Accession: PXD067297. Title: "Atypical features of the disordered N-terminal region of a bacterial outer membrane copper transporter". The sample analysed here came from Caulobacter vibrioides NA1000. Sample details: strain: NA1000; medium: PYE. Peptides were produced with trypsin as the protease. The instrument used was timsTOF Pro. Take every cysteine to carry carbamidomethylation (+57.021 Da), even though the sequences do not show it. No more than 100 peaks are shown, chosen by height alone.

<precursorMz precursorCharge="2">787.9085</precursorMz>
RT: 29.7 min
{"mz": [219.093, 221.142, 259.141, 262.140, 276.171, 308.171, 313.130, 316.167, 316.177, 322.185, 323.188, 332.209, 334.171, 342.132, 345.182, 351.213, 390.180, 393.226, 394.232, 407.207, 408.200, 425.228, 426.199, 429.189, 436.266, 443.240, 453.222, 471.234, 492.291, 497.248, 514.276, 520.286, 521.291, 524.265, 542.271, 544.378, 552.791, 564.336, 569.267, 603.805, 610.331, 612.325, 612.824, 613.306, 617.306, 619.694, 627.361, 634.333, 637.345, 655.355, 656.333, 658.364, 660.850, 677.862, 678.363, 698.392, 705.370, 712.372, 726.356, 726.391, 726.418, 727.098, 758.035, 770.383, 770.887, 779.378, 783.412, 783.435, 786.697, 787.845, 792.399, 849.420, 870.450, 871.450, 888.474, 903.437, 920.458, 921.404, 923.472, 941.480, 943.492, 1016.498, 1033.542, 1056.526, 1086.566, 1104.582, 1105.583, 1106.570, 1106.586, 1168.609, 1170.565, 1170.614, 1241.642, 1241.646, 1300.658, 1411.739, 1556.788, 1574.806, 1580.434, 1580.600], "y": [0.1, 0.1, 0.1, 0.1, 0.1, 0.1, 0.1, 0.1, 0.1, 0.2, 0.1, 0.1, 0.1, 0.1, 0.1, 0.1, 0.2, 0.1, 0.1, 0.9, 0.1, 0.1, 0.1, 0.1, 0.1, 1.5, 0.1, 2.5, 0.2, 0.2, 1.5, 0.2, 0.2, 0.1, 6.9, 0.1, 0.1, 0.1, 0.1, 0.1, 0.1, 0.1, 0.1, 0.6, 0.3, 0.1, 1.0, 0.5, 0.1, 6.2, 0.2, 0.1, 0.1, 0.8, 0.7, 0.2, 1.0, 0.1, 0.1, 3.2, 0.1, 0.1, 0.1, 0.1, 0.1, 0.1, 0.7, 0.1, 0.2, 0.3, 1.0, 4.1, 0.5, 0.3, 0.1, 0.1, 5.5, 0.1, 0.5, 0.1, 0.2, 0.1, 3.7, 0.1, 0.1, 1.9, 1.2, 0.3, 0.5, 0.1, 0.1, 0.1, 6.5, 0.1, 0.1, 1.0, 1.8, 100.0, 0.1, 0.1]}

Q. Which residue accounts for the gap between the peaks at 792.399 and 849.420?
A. Observed difference: 57.021. Matching residue: glycine (G). Residue mass: 57.021.

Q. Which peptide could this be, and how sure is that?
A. YGLHAIAGSANIMTR
How sure: 99%

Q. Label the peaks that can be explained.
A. y2-NH3 at 259.141; int(GLH) at 308.171; b3-H2O at 316.167; int(LHA) at 322.185; int(LHA)+i at 323.188; b3 at 334.171; y3-NH3 at 390.180; int(HAIA) at 393.226; y3 at 407.207; a4 at 443.240; b4-H2O at 453.222; b4 at 471.234; a5 at 514.276; y4 at 520.286; b5-H2O at 524.265; b5 at 542.271; y11^2 at 552.791; y5-NH3 at 617.306; a6 at 627.361; y5 at 634.333; b6-H2O at 637.345; b6 at 655.355; y13^2 at 677.862; y13^2+i at 678.363; a7 at 698.392; y6 at 705.370; b7 at 726.391; b8 at 783.412; y7 at 792.399; y8 at 849.420; b9 at 870.450; b9+i at 871.450; y9-NH3 at 903.437; y9 at 920.458; b10-H2O at 923.472; b10 at 941.480; y10 at 1033.542; y11-H2O at 1086.566; y11 at 1104.582; y11+i at 1105.583; y11+2i at 1106.586; b12 at 1168.609; y12 at 1241.642; y14 at 1411.739; prec at 1574.806

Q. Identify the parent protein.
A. TonB-dependent receptor (CCNA_01859, A0A0H3C8C8), residues 155 to 169.

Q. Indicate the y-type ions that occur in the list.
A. y3, y4, y5, y6, y7, y8, y9, y10, y11, y12, y13 and y14.

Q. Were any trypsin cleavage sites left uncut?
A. None were missed.